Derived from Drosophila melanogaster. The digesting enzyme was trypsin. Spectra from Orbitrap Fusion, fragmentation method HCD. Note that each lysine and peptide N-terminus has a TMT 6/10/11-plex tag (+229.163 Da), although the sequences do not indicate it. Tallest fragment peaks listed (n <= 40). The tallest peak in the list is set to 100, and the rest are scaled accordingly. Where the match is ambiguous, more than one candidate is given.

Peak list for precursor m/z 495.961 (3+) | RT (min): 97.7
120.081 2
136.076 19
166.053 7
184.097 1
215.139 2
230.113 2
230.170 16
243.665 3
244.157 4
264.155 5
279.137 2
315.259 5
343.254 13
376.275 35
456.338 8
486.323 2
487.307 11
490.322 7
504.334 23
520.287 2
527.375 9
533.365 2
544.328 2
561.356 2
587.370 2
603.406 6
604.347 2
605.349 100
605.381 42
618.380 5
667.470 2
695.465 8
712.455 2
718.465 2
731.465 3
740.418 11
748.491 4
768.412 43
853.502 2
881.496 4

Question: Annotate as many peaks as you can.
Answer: 376.275: y(1) +K, 504.334: y(2) +Q, 605.381: y(3) +T, 718.465: y(4) +I, 343.254: b(1) +L, 490.322: b(2) +F, 605.349: b(3) +D, 768.412: b(4) +Y, 881.496: b(5) +I, 486.323: y(2)-H2O, 487.307: y(2)-NH3, 244.157: y(2)-NH3 2+, 587.370: y(3)-H2O, 315.259: a(1), 740.418: a(4), 853.502: a(5), 215.139: internal-IT, 230.113: internal-TQ, 120.081: imm(F), 136.076: imm(Y), 230.170: whole tag

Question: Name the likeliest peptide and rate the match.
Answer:
* LFDYITQK (0.99)